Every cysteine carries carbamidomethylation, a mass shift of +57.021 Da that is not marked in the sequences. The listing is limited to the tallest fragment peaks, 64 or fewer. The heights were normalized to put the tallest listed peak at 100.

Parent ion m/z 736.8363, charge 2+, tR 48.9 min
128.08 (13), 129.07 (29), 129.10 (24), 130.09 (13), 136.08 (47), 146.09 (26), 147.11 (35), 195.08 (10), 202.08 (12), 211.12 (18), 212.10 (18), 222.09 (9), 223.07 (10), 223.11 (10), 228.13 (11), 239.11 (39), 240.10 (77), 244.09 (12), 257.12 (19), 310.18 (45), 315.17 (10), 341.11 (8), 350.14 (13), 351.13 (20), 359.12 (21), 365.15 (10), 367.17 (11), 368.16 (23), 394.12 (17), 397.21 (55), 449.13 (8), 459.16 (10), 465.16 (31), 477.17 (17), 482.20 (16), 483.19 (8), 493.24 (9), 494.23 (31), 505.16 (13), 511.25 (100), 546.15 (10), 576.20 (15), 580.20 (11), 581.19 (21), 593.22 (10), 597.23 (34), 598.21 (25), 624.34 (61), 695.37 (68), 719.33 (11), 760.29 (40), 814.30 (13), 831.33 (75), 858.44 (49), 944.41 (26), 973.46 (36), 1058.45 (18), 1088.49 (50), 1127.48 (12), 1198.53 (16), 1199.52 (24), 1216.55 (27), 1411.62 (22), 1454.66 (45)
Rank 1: QQQDDYAINSYK
Match probability: 0.99
Runners-up: none found
Modified residues: none; Elemental formula: C63H93N17O24; Precursor error: +0.1 ppm; Intensity explained: 76%; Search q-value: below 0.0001; Precursor neutral mass: 1471.658 Da; Stretches of unproven order: none
Fragment assignments:
128.08 13 ?
129.07 29 ?
129.10 24 y1-18
130.09 13 y1-17
136.08 47 immonium Y
146.09 26 ?
147.11 35 y1
195.08 10 ?
202.08 12 int. NS
211.12 18 ?
212.10 18 ?
222.09 9 ?
223.07 10 ?
223.11 10 ?
228.13 11 int. IN
239.11 39 b2-18
240.10 77 b2-17
244.09 12 int. QD
257.12 19 b2
310.18 45 y2
315.17 10 int. INS
341.11 8 ?
350.14 13 int. DYA
351.13 20 ?
359.12 21 int. QDD
365.15 10 int. NSY
367.17 11 b3-18
368.16 23 b3-17
394.12 17 int. DDY
397.21 55 y3
449.13 8 ?
459.16 10 ?
465.16 31 int. DDYA
477.17 17 ?
482.20 16 b4-18
483.19 8 b4-17
493.24 9 y4-18
494.23 31 y4-17
505.16 13 ?
511.25 100 y4
546.15 10 ?
576.20 15 ?
580.20 11 ?
581.19 21 ?
593.22 10 ?
597.23 34 b5-18
598.21 25 b5-17
624.34 61 y5
695.37 68 y6
719.33 11 ?
760.29 40 b6-18
814.30 13 ?
831.33 75 b7-18
858.44 49 y7
944.41 26 b8-18
973.46 36 y8
1058.45 18 b9-18
1088.49 50 y9
1127.48 12 ?
1198.53 16 y10-18
1199.52 24 y10-17
1216.55 27 y10
1411.62 22 ?
1454.66 45 ?

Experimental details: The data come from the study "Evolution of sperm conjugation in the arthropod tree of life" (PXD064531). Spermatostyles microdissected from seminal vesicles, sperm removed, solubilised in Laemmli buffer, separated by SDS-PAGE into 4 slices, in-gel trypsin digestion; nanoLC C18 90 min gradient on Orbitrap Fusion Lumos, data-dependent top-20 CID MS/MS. Sample details: organism: Cuerna striata; material: spermatostyles (pooled from several males); extract: SDS-PAGE gel slice, in-gel tryptic digest; fraction: gel slice 3. Digestion of the proteins employed trypsin. Instrument | Orbitrap Fusion Lumos.